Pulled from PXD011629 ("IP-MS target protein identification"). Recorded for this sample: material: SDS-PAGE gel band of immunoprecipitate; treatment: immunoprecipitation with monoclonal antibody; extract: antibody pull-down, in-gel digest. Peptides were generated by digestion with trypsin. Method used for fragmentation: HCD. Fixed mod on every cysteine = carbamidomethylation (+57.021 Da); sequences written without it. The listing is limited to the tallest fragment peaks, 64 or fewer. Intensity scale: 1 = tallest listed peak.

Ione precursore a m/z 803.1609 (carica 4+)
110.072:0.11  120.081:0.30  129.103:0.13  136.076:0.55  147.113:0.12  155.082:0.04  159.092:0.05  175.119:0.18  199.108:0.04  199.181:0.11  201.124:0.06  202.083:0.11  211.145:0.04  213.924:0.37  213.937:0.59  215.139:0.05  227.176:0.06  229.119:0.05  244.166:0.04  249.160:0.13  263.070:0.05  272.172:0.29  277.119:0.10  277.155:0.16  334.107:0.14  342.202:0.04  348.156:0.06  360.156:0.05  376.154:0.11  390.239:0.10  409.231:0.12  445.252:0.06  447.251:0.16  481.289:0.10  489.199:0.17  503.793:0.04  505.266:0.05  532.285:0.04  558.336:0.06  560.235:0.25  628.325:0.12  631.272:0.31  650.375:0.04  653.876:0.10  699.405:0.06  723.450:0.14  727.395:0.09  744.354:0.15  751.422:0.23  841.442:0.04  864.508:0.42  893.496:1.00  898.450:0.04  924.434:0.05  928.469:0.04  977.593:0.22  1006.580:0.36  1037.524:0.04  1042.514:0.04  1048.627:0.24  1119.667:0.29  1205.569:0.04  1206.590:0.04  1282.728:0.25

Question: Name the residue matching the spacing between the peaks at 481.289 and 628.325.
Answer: For a gap of 147.036, the match is methionine (M) with oxidation, with residue mass 147.035.

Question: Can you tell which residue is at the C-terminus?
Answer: Arginine (R).

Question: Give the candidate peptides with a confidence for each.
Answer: GRGPLM[Oxidation]VNSNYYAM[Oxidation]DLLYILPTHIQAAR
Conf.: 99%

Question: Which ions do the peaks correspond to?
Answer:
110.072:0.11[immonium H]  120.081:0.30[none]  129.103:0.13[none]  136.076:0.55[immonium Y]  147.113:0.12[none]  155.082:0.04[none]  159.092:0.05[none]  175.119:0.18[y(1)]  199.108:0.04[none]  199.181:0.11[none]  201.124:0.06[none]  202.083:0.11[none]  211.145:0.04[none]  213.924:0.37[none]  213.937:0.59[none]  215.139:0.05[none]  227.176:0.06[none]  229.119:0.05[none]  244.166:0.04[none]  249.160:0.13[none]  263.070:0.05[none]  272.172:0.29[none]  277.119:0.10[none]  277.155:0.16[none]  334.107:0.14[int AM[Oxidation]D]  342.202:0.04[int DLL]  348.156:0.06[none]  360.156:0.05[none]  376.154:0.11[int M[Oxidation]DL]  390.239:0.10[int LLY]  409.231:0.12[none]  445.252:0.06[y(4)]  447.251:0.16[y(8)(2+)]  481.289:0.10[b(5)]  489.199:0.17[none]  503.793:0.04[y(9)(2+)]  505.266:0.05[int DLLY]  532.285:0.04[none]  558.336:0.06[y(5)]  560.235:0.25[none]  628.325:0.12[b(6)]  631.272:0.31[none]  650.375:0.04[none]  653.876:0.10[none]  699.405:0.06[none]  723.450:0.14[none]  727.395:0.09[b(7)]  744.354:0.15[none]  751.422:0.23[none]  841.442:0.04[b(8)]  864.508:0.42[none]  893.496:1.00[y(8)]  898.450:0.04[none]  924.434:0.05[none]  928.469:0.04[b(9)]  977.593:0.22[none]  1006.580:0.36[y(9)]  1037.524:0.04[none]  1042.514:0.04[b(10)]  1048.627:0.24[none]  1119.667:0.29[y(10)]  1205.569:0.04[b(11)]  1206.590:0.04[none]  1282.728:0.25[y(11)]